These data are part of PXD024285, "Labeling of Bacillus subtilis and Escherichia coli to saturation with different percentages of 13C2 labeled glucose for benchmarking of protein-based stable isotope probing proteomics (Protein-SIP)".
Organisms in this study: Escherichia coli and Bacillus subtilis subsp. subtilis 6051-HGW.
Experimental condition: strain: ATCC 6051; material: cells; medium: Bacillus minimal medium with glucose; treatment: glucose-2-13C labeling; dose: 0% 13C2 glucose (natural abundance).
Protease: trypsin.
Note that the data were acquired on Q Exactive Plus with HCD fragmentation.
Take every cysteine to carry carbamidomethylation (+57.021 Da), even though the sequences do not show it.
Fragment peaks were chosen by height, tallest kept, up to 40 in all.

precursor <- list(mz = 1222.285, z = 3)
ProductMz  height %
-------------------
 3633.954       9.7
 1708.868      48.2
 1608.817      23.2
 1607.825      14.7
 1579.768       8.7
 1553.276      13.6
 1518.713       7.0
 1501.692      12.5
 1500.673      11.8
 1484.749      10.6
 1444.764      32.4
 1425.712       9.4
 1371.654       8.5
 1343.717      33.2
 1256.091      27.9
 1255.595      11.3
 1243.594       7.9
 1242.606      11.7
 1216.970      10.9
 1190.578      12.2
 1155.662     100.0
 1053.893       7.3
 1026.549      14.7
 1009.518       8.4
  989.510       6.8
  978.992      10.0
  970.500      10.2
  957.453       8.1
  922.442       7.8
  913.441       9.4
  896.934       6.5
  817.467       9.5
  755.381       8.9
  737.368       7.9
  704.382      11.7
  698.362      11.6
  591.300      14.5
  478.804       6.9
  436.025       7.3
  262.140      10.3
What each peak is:
ion	m/z
y2	262.140
y5	591.300
y6	704.382
y7	817.467
y11	1155.662
y13	1343.717
y14	1444.764
y15	1607.825
y16	1708.868
b6	698.362
b7	755.381
b9	913.441
b10	1026.549
b12	1242.606
b13	1371.654
b14	1500.673
b17^2	922.442
b18^2	978.992
b23^2	1255.595
b7-H2O	737.368
b10-NH3	1009.518
b30-NH3^2	1579.768
b23^2 iso1	1256.091
y15 iso1	1608.817
Peptide: LTQAFHGSAITDEENKTITYTGMPAGILLTVEDK
Match confidence: 99%
Close rivals: none
Chemical formula: C161H258N40O55S; Matched intensity: 76%; Bonds covered: 17 of 33; Species: Bacillus subtilis; Stretches of unproven order: L1-H6, S8-A9, T11-D12, N15-T17, G22-M23, P24-I27, T30-E32, D33-K34